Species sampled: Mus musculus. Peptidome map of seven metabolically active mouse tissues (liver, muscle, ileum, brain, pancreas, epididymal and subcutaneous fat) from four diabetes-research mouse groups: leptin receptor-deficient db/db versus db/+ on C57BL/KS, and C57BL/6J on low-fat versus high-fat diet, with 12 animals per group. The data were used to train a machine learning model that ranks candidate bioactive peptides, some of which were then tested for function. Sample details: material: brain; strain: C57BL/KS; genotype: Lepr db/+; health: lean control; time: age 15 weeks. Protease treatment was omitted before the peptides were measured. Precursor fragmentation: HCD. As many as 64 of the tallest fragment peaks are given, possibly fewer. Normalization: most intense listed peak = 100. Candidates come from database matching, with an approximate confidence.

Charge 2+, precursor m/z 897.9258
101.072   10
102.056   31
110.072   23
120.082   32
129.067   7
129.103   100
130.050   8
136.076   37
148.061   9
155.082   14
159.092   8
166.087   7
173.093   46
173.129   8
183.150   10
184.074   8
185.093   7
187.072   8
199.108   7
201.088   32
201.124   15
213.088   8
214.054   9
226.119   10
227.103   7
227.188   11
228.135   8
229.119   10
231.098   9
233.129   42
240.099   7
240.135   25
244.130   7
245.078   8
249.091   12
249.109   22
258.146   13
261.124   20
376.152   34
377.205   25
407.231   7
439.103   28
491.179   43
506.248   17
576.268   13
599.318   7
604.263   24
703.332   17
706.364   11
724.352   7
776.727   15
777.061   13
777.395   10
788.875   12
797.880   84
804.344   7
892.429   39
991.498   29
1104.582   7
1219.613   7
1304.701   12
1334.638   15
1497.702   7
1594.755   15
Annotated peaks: y14++ (797.880), a2 (173.093), internal PYDD (491.179), y8 (892.429), Imm-Y (136.076), internal PYD (376.152), b2 (201.088), Imm-E (102.056), y9 (991.498), y3 (377.205), internal PYDDI (604.263), y2 (249.109), internal PYDDIV (703.332), y4 (506.248), y12 (1334.638), y14 (1594.755), y14-H2O++ (788.875), y6 (706.364), y2-H2O (231.098), y1 (148.061), y1-H2O (130.050), y10 (1104.582), y13 (1497.702), b7 (804.344), y11 (1219.613)
Leading candidate: AEPYDDIVGETVEKTE
Certainty: 99%
Next best: none
Mods: none
Formula: C77H119N17O32
Calculated monoisotopic mass: 1793.8207 Da
Mass error: +9.1 ppm
Explained intensity: 51%
Taxon: Mus musculus
Order not fixed by the main ion series: A1-E2, G9-E10, T11-V12